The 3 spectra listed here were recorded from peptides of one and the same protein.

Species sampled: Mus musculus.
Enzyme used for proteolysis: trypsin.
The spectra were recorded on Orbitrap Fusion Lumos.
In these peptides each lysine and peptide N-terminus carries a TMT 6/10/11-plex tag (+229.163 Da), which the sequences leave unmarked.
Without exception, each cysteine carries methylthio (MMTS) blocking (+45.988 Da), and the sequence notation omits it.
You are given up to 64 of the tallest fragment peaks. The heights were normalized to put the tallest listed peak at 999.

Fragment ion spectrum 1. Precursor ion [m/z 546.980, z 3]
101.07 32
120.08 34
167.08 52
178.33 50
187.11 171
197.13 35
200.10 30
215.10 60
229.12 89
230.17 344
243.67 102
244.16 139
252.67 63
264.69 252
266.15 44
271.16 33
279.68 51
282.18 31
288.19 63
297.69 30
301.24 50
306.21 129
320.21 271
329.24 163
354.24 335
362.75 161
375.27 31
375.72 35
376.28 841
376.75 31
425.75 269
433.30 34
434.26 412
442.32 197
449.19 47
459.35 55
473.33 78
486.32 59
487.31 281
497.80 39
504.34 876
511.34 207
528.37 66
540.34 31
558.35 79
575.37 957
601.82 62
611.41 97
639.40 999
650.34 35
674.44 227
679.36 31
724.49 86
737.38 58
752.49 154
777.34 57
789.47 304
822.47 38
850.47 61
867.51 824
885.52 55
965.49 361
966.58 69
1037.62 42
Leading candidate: VLS(ph)QIDVAQK
How sure: secure
Also possible: none close
Identified fragments:
639.40: b4-H3PO4+
575.37: y3+
504.34: y2+
376.28: y1+
867.51: b6-H3PO4+
965.49: b6+
230.17: intact tag
789.47: y5+
487.31: y2-NH3+
674.44: y4+
511.34: b3-H3PO4+
442.32: b2+
187.11: internal-DV-CO
329.24: b1+
752.49: b5-H3PO4+
244.16: y2-NH3++
229.12: internal-ID
558.35: y3-NH3+
966.58: b7-H3PO4+
288.19: y3++
252.67: y2++
850.47: b5+
215.10: internal-DV
486.32: y2-H2O+
737.38: b4+
885.52: y6-NH3+
279.68: y3-NH3++
301.24: a1+
1037.62: b8-H3PO4+
822.47: a5+
101.07: Q immonium
200.10: internal-AQ

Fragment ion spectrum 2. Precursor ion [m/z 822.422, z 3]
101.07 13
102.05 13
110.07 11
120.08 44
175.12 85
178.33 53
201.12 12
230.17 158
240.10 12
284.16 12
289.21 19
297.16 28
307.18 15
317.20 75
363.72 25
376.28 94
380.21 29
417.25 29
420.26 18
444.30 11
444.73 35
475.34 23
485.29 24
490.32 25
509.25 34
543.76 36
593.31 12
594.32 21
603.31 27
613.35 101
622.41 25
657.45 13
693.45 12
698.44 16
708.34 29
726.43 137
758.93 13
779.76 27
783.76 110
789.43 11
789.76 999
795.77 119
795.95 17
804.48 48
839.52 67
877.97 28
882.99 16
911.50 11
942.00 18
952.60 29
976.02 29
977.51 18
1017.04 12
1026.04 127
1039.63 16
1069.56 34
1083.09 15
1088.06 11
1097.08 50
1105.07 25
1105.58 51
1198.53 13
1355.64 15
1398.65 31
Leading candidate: SPAQILISLES(ph)EERGELER
How sure: secure
Also possible: none close
Identified fragments:
789.76: prec-H3PO4+++
230.17: intact tag
726.43: b5+
1026.04: y18-H3PO4++
613.35: b4+
175.12: y1+
317.20: b1+
839.52: b6+
1097.08: b18-H3PO4++
543.76: y9-H3PO4++
444.73: y7++
509.25: y8++
380.21: y6++
708.34: y12-H3PO4++
976.02: b16-H3PO4++
417.25: y3+
952.60: b7+
877.97: y15-H3PO4++
297.16: internal-PAQ
603.31: y5+
485.29: b3+
289.21: a1+
942.00: y16-H3PO4++
977.51: y17-H3PO4++
882.99: b14-H3PO4++
1039.63: b8+
698.44: a5+
102.05: E immonium
101.07: Q immonium
201.12: internal-IS
911.50: b15-H3PO4++

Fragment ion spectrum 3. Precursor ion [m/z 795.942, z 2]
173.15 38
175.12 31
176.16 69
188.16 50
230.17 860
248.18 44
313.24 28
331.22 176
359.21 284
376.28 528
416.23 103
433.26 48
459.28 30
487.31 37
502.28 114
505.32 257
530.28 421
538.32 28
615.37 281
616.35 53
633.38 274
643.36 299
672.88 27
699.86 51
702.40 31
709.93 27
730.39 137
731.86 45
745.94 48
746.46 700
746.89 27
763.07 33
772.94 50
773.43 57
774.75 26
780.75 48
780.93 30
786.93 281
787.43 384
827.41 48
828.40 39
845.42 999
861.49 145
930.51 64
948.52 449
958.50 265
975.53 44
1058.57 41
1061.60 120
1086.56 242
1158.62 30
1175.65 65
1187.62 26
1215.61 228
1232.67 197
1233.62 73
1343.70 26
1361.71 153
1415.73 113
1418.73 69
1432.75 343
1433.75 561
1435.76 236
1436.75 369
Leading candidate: EGNISDLQEK
How sure: secure
Also possible: none close
Identified fragments:
845.42: b6+
230.17: intact tag
746.46: y4+
376.28: y1+
948.52: y6+
530.28: b3+
787.43: prec-NH3++
643.36: b4+
359.21: b1+
615.37: y3-H2O+
786.93: prec-H2O++
633.38: y3+
958.50: b7+
505.32: y2+
1086.56: b8+
1215.61: b9+
1232.67: y9+
331.22: a1+
861.49: y5+
730.39: b5+
1061.60: y7+
502.28: a3+
416.23: b2+
1175.65: y8+
930.51: y6-H2O+
616.35: y3-NH3+
827.41: b6-H2O+
1058.57: a8+
828.40: b6-NH3+
487.31: y2-H2O+
702.40: a5+
1158.62: y8-NH3+

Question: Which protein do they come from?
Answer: Dystrophin (Dmd, P11531).